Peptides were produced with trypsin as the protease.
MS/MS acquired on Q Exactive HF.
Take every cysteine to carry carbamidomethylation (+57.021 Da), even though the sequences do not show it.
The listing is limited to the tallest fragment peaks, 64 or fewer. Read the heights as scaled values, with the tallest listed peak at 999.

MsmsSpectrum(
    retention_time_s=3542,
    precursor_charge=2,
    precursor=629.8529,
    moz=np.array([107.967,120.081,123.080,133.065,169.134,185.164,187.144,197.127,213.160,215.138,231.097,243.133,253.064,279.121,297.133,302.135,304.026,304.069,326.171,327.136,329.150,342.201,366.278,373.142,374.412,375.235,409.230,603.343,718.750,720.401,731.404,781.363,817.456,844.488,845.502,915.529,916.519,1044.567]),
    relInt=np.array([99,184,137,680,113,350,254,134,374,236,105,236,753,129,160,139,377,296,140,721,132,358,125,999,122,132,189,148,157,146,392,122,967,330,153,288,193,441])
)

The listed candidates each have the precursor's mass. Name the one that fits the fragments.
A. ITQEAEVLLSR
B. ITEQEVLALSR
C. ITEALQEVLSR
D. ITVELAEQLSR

C, ITEALQEVLSR. Count of matched b and y ions: 4 for A, 4 for B, 7 for C and 3 for D.

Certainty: 99%
Interpreted peaks: 187.144 (a2) | 197.127 (b2-H2O) | 215.138 (b2) | 302.135 (int. TEA) | 326.171 (b3-H2O) | 342.201 (int. EVL) | 375.235 (y3) | 603.343 (y5) | 731.404 (y6) | 844.488 (y7) | 915.529 (y8) | 1044.567 (y9)